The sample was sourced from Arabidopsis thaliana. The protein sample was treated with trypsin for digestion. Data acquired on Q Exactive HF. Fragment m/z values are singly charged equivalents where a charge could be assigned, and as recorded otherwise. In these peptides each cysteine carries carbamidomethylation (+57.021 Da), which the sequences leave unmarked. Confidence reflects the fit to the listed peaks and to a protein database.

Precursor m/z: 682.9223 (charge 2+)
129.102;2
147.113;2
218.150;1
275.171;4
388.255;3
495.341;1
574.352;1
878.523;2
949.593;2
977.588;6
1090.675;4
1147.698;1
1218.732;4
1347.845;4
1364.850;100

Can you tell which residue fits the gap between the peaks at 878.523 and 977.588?
A residue mass of 99.068, that of valine (V), matches the observed gap of 99.065.

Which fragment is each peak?
147.113  y1
218.150  y2
275.171  y3
388.255  y4
495.341  b4
878.523  b8
977.588  b9
1090.675  b10
1147.698  b11
574.352  b11(2+)
1218.732  b12
129.102  y1-H2O
949.593  a9

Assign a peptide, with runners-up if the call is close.
RKPLPQSAVLGAK (prob. 0.99)

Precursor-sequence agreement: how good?
From the calculated m/z, 682.9223, an error of +0.1 ppm follows.

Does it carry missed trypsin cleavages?
Yes: after R1 (1 in all).

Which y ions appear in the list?
y1, y2, y3 and y4.

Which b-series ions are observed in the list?
b4, b8, b9, b10, b11 and b12.